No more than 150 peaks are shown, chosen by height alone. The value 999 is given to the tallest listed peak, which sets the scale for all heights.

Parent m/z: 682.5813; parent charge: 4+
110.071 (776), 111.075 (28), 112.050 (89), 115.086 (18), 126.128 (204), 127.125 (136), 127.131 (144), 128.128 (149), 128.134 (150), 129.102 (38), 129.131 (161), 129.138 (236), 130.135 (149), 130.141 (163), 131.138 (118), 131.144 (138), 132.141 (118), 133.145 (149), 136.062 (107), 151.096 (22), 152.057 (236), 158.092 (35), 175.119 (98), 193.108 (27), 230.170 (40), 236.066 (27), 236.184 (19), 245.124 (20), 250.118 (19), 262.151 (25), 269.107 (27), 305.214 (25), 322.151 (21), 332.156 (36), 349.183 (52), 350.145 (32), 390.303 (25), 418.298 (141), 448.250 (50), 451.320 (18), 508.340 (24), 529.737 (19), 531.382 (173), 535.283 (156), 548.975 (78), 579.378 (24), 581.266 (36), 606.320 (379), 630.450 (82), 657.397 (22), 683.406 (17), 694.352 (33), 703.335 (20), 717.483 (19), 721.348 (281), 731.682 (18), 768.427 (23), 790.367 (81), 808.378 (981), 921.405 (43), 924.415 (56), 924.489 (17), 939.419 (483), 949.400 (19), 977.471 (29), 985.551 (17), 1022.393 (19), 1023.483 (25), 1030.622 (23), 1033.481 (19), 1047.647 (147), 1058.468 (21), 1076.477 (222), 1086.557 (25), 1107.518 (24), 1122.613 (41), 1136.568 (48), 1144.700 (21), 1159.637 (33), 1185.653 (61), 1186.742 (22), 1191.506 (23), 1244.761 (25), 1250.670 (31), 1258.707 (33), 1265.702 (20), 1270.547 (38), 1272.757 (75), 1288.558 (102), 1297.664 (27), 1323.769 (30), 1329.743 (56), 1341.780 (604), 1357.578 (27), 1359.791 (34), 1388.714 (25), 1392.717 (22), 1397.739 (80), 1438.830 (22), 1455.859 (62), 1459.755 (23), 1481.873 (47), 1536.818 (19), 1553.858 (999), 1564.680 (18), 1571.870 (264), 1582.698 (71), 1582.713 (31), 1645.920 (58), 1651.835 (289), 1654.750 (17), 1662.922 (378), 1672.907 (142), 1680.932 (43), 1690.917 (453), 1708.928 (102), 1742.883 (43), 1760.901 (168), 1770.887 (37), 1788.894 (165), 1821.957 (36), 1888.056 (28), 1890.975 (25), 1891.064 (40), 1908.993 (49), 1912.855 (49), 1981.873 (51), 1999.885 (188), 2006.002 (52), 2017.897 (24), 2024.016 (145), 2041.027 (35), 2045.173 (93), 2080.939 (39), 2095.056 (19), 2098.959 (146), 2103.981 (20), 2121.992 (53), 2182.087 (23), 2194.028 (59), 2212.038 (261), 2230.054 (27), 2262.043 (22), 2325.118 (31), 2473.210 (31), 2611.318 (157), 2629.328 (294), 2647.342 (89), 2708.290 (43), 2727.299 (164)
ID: (tmtpro)-ILVSSSRPQS(ph)PDHMSDASVSSR [very high]
Molecular formula: C103[13C]7H185N32[15N]2O42PS; Monoisotopic mass: 2726.3019 Da; Share of listed intensity explained: 73%; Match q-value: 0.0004; Measured neutral mass: 2726.296 Da; Order not shown by the fragments: S5-R7
Peaks accounted for: 175.119 y1, 262.151 y2, 349.183 y3, 448.250 y4, 535.283 y5, 606.320 y6, 721.348 y7, 808.378 y8, 939.419 y9, 1076.477 y10, 1191.506 y11, 1288.558 y12, 418.298 b1, 531.382 b2, 630.450 b3, 717.483 b4, 1047.647 b7, 1144.700 b8, 1272.757 b9, 1536.818 b11, 1651.835 b12, 1788.894 b13, 2121.992 b16, 731.682 b17 3+, 158.092 y1-NH3, 245.124 y2-NH3, 332.156 y3-NH3, 703.335 y7-H2O, 790.367 y8-H2O, 921.405 y9-H2O, 1058.468 y10-H2O, 529.737 y10-H2O 2+, 1270.547 y12-H2O, 1357.578 y13-H3PO4, 1582.698 y15-H3PO4, 1912.855 y18-H3PO4, 1999.885 y19-H3PO4, 2098.959 y20-H3PO4, 2212.038 y21-H3PO4, 1030.622 b7-NH3, 1341.780 b10-H3PO4, 1438.830 b11-H3PO4, 1553.858 b12-H3PO4, 1690.917 b13-H3PO4, 1770.887 b13-H2O, 1821.957 b14-H3PO4, 1908.993 b15-H3PO4, 2024.016 b16-H3PO4, 2103.981 b16-H2O, 2095.056 b17-H3PO4, 2182.087 b18-H3PO4, 2262.043 b18-H2O, 390.303 a1, 1244.761 a9, 1760.901 a13, 2727.299 precursor, 269.107 internal-HM, 350.145 internal-PDH, 110.071 imm. H, 305.214 intact tag, 126.128 reporter ion, 127.125 reporter ion, 127.131 reporter ion, 128.128 reporter ion, 128.134 reporter ion, 129.131 reporter ion, 129.138 reporter ion, 130.135 reporter ion, 130.141 reporter ion, 131.138 reporter ion, 131.144 reporter ion, 132.141 reporter ion, 133.145 reporter ion, 111.075 imm. H iso1

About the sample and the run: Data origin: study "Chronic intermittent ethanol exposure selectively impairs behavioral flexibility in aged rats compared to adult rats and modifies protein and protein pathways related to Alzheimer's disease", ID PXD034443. Source species: Rattus norvegicus. The sample: material: hippocampus; time: young adult (8 weeks old at start); extract: phosphopeptide enrichment; tmt mix: ethanol gavage and water gavage rats; fraction: 10. Proteins were digested with trypsin. The instrument was Q Exactive HF.